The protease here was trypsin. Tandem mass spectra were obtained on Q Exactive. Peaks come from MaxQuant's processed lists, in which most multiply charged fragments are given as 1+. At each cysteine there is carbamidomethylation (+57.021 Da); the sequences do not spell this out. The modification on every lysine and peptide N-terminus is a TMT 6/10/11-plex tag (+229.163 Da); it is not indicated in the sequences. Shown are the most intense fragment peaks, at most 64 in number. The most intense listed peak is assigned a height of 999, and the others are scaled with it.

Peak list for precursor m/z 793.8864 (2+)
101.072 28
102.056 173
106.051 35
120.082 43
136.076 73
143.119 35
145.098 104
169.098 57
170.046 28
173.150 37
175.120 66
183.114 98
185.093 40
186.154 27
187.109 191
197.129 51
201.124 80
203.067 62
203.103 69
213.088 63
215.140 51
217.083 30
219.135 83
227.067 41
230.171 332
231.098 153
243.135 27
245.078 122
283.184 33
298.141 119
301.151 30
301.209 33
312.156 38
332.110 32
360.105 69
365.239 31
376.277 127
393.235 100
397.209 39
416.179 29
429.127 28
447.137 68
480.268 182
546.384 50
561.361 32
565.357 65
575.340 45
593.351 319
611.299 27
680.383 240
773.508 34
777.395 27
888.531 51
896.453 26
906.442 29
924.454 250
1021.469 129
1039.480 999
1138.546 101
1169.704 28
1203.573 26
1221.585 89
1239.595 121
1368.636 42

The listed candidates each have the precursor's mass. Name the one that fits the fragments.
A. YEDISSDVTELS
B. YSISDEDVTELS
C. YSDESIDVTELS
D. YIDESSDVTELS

It's B: YSISDEDVTELS. Matched b and y ion counts: 8 for A, 11 for B, 9 for C and 8 for D.

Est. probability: 0.99
Fragment assignments:
| m/z | ion |
|---|---|
| 106.051 | y1 |
| 219.135 | y2 |
| 393.235 | b1 |
| 480.268 | b2 |
| 593.351 | b3 |
| 680.383 | b4 |
| 924.454 | b6 |
| 1039.480 | b7 |
| 1138.546 | b8 |
| 1239.595 | b9 |
| 1368.636 | b10 |
| 201.124 | y2-H2O |
| 575.340 | b3-H2O |
| 777.395 | b5-H2O |
| 906.442 | b6-H2O |
| 1021.469 | b7-H2O |
| 1221.585 | b9-H2O |
| 365.239 | a1 |
| 565.357 | a3 |
| 896.453 | a6 |
| 203.067 | int(SD) |
| 203.103 | int(TE-CO) |
| 213.088 | int(TE-H2O) |
| 215.140 | int(EL-CO) |
| 217.083 | int(DE-CO) |
| 227.067 | int(DE-H2O) |
| 231.098 | int(TE) |
| 243.135 | int(EL) |
| 245.078 | int(DE) |
| 332.110 | int(SDE) |
| 360.105 | int(DED) |
| 447.137 | int(SDED) |
| 102.056 | immonium E |
| 136.076 | immonium Y |
| 230.171 | cleaved tag |